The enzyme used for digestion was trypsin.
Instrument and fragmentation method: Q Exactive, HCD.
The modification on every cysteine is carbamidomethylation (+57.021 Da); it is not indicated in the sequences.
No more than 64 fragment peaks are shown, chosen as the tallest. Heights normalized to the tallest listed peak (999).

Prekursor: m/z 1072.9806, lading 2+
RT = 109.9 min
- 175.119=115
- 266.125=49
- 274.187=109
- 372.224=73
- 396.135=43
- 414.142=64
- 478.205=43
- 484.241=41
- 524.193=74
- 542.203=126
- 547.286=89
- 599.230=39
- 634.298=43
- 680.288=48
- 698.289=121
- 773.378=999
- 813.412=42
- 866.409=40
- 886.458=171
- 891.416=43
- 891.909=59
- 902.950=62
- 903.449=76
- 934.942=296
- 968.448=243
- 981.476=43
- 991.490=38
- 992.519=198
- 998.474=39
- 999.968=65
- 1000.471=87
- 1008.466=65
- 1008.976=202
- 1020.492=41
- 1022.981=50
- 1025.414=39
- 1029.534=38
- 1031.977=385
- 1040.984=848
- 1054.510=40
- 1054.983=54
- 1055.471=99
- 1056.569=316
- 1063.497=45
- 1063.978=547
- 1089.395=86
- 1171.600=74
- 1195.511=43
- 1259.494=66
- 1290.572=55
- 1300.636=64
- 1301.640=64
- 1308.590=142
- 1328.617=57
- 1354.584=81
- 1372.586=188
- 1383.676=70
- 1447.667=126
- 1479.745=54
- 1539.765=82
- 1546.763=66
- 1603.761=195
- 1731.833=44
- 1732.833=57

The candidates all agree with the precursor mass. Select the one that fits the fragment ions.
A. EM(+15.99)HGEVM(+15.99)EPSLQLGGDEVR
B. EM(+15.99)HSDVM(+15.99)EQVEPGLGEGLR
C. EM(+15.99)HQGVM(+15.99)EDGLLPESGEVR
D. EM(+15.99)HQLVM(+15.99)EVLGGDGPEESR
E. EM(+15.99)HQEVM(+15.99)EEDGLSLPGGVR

Candidate C. Matched b and y ions stand at 8 for A, 6 for B, 22 for C, 8 for D and 9 for E.

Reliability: very high
Marked peaks:
175.119 → y1 +R
274.187 → y2 +V
547.286 → y5 +SGE
773.378 → y7 +PE
886.458 → y8 +L
1056.569 → y10 +GL
1171.600 → y11 +D
1300.636 → y12 +E
1447.667 → y13 +M(+15.99)
1546.763 → y14 +V
1603.761 → y15 +G
1731.833 → y16 +Q
866.409 → y16²⁺
934.942 → y17²⁺ +H
1008.466 → y18²⁺ +M(+15.99)
414.142 → b3 +EM(+15.99)H
542.203 → b4 +Q
599.230 → b5 +G
698.289 → b6 +V
1089.395 → b9 +M(+15.99)ED
1259.494 → b11 +GL
1372.586 → b12 +L
1383.676 → y13-CH4SO
1539.765 → y15-CH4SO
902.950 → y17-CH4SO²⁺
396.135 → b3-H2O
478.205 → b4-CH4SO
524.193 → b4-H2O
634.298 → b6-CH4SO
680.288 → b6-H2O
1195.511 → b11-CH4SO
1308.590 → b12-CH4SO
1354.584 → b12-H2O
1040.984 → precursor-CH4SO²⁺
1063.978 → precursor-H2O²⁺
266.125 → internal HQ
903.449 → y17-CH4SO²⁺ iso1
1301.640 → y12 iso1
1732.833 → y16 iso1